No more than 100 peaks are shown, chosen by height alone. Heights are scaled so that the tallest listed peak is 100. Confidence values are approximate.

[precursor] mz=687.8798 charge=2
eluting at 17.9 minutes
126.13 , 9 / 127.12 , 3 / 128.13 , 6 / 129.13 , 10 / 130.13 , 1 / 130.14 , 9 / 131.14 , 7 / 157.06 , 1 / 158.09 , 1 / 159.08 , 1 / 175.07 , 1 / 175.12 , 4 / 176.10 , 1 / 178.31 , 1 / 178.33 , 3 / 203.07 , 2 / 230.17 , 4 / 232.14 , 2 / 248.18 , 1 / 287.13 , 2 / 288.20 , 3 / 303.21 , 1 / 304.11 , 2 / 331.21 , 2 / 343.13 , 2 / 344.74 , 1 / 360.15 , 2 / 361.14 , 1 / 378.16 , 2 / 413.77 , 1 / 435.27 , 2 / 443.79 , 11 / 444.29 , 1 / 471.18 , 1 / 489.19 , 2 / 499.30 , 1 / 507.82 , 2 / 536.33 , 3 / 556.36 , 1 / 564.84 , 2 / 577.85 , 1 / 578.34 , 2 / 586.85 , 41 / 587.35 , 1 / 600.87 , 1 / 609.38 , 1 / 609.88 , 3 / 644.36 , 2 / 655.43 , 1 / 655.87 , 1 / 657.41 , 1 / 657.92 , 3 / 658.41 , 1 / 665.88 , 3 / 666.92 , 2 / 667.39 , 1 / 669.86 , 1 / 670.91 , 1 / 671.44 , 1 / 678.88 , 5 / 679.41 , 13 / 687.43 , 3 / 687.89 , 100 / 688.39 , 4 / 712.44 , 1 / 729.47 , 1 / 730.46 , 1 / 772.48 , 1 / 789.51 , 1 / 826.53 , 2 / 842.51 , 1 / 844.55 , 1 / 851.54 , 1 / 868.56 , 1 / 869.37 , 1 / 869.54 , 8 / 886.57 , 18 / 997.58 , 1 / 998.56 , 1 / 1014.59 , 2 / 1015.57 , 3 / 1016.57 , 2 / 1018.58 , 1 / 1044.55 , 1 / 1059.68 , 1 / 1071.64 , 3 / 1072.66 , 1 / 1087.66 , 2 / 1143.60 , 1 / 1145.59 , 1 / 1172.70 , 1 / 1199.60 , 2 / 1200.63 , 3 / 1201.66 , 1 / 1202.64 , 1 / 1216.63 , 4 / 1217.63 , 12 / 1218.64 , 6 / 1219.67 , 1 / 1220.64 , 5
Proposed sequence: SDTGQPTK[TMT6plex]VGR
Certainty: 0.99
Elemental formula: C54[13C]4H100N17[15N]O20
Theoretical neutral mass: 1373.7466 Da
Mass error: -1.1 ppm
Intensity explained: 45%
Protein match: Serine/threonine-protein kinase WNK1 (WNK1, Q9H4A3)
Species: Homo sapiens
Stretches of unproven order: T7-K8
Ion assignments:
- tag reporter, 126.13
- tag reporter, 127.12
- tag reporter, 128.13
- tag reporter, 129.13
- tag reporter, 130.13
- tag reporter, 130.14
- tag reporter, 131.14
- y(1)-NH3, 158.09
- int TG, 159.08
- a(2), 175.07
- y(1), 175.12
- b(2), 203.07
- cleaved tag, 230.17
- y(2), 232.14
- int TGQ, 287.13
- b(3), 304.11
- y(3), 331.21
- b(4)-H2O, 343.13
- b(4), 361.14
- y(6)-NH3²⁺, 435.27
- y(6)²⁺, 443.79
- y(6)²⁺ iso1, 444.29
- b(5)-H2O, 471.18
- b(5), 489.19
- y(7)-NH3²⁺, 499.30
- y(7)²⁺, 507.82
- y(8)²⁺, 536.33
- int PTK[TMT6plex], 556.36
- y(9)-H2O²⁺, 577.85
- y(9)-NH3²⁺, 578.34
- y(9)²⁺, 586.85
- y(9)²⁺ iso1, 587.35
- y(10)²⁺, 644.36
- int PTK[TMT6plex]V, 655.43
- y(4)-NH3, 671.44
- y(5), 789.51
- y(6)-H2O, 868.56
- y(6)-NH3, 869.54
- y(6), 886.57
- b(8), 1044.55
- y(8), 1071.64
- y(9), 1172.70
- b(10), 1200.63

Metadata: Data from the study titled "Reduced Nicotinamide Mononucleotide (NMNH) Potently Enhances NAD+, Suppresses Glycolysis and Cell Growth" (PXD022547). This sample is of Homo sapiens origin. Sample conditions: material: cultured cells. Cleaved with trypsin. Fragmentation was carried out by HCD, with Orbitrap Fusion Lumos as the instrument.